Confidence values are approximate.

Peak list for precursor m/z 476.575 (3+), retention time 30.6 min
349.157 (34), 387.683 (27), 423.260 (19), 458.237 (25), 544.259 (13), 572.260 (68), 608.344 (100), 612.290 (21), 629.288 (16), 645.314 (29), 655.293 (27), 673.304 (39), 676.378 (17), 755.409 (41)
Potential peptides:
1. RDWNTFGQYLK - 0.90
Modifications: none
Molecular formula: C66H94N18O18
Matched intensity: 71%
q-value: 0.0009
Protein: Protein LIGHT-DEPENDENT SHORT HYPOCOTYLS 10 (LSH10, Q9S7R3)
Location: 32-42
Protein's organism: Arabidopsis thaliana
Measured neutral mass: 1426.703 Da
Fragment annotation:
349.157 34 ?
387.683 27 ?
423.260 19 y3
458.237 25 ?
544.259 13 a4
572.260 68 b4
608.344 100 y5
612.290 21 ?
629.288 16 ?
645.314 29 a5
655.293 27 b5-H2O
673.304 39 b5
676.378 17 ?
755.409 41 y6

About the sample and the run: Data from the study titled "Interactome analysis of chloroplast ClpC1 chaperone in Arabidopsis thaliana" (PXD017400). Species: Arabidopsis thaliana. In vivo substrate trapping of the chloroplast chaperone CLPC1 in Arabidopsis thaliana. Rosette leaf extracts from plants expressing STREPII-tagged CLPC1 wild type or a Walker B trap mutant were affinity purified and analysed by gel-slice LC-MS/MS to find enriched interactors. Recorded for this sample: material: rosette leaf, StrepTactin affinity eluate. Digestion enzyme: trypsin. MS/MS acquired on Q Exactive.